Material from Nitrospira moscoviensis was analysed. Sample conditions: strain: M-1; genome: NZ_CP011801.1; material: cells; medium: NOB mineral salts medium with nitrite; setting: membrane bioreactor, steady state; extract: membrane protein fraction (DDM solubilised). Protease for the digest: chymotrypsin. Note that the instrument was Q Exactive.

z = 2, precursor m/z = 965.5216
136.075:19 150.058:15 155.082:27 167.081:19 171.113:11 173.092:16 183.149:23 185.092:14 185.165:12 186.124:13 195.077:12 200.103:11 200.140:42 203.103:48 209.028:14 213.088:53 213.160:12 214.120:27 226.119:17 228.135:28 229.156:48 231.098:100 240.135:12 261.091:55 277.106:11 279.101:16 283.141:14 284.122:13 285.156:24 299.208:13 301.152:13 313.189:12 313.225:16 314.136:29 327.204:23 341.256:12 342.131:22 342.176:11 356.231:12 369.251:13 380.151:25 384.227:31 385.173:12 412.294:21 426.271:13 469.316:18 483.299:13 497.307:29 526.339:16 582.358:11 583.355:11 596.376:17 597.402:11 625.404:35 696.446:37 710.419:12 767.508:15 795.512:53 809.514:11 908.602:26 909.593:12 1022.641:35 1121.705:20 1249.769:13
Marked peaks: 261.091 y2-H2O; 795.512 b9; 200.140 b2; 696.446 b8; 625.404 b7; 1022.641 b11; 384.227 int(INVG); 228.135 int(GVA); 214.120 int(VGG); 908.602 b10; 380.151 y3; 285.156 int(GGVA); 327.204 int(VIN); 412.294 b4; 1121.705 b12; 469.316 b5; 313.225 b3; 279.101 y2; 526.339 b6; 150.058 y1; 426.271 int(VINV); 1249.769 b14; 301.152 int(GAAT); 341.256 int(KIV); 313.189 int(VGGV); 342.176 int(NVGA); 200.103 int(GAA)
Candidate: AKIVGGVAVINVGAATETEM
Certainty: 99%
Runners-up: -
Mods: none | Chemical formula: C83H144N22O28S | Theoretical neutral mass: 1929.0241 Da | Precursor error: +2.3 ppm | Matched intensity: 46% | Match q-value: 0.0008 | Protein match: Chaperonin GroEL (groEL, A0A0K2G9S5) | Location: 369-388 | Stretches of unproven order: A1-K2, G13-A14, A15-E17